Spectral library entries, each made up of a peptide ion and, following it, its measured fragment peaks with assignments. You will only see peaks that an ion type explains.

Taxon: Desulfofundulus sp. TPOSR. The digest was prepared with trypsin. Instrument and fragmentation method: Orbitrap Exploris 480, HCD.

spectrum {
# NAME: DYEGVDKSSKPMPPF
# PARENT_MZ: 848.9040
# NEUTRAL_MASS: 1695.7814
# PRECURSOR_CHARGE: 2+
MZ | height | Annotation
102.055 | 6.7 | imm(E)
136.077 | 7.4 | imm(Y)
251.105 | 21.3 | a2
263.141 | 16.1 | y2
279.103 | 7.1 | b2
360.193 | 100.0 | y3
408.147 | 7.1 | b3
465.166 | 12.9 | b4
791.401 | 8.7 | y14^2+
890.440 | 9.8 | y8
1109.533 | 7.6 | b10
1133.590 | 13.5 | y10
1337.600 | 44.3 | b12
}
Confidence: almost certain, 99%

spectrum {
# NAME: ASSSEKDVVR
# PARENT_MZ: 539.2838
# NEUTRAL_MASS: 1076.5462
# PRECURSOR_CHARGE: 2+
MZ | height | Annotation
131.083 | 21.3 | a2
159.077 | 23.8 | b2
175.120 | 42.6 | y1
364.210 | 9.9 | y6-H2O^2+
373.262 | 19.6 | y3
416.736 | 24.6 | y7^2+
451.243 | 20.0 | y8-H2O^2+
451.736 | 14.4 | y8-NH3^2+
460.247 | 85.4 | y8^2+
488.286 | 40.8 | y4
503.761 | 100.0 | y9^2+
530.276 | 34.4 | parent-H2O^2+
616.383 | 51.5 | y5
745.431 | 25.9 | y6
832.456 | 42.9 | y7
919.491 | 43.8 | y8
}
Confidence: almost certain, 99%

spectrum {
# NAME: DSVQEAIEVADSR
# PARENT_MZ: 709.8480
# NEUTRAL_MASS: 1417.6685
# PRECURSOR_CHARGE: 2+
MZ | height | Annotation
101.071 | 15.1 | imm(Q)
175.121 | 12.5 | y1
201.088 | 12.1 | internal EA
201.125 | 15.3 | internal EV-CO
203.067 | 16.6 | b2
228.136 | 19.5 | internal VQ
229.120 | 10.9 | internal EV
230.114 | 8.7 | internal QE-CO
243.136 | 10.4 | internal IE
258.112 | 21.1 | internal QE
262.153 | 50.9 | y2
284.126 | 42.3 | b3-H2O
329.146 | 9.4 | internal QEA
377.182 | 14.6 | y3
448.221 | 20.6 | y4
547.289 | 34.2 | y5
550.277 | 22.5 | y10-H2O^2+
559.236 | 19.4 | b5
676.329 | 84.4 | y6
701.345 | 10.4 | parent-NH3^2+
789.414 | 61.2 | y7
860.453 | 100.0 | y8
971.471 | 11.1 | b9
989.498 | 85.6 | y9
1100.541 | 19.4 | y10-NH3
1117.546 | 50.3 | y10
}
Confidence: almost certain, 99%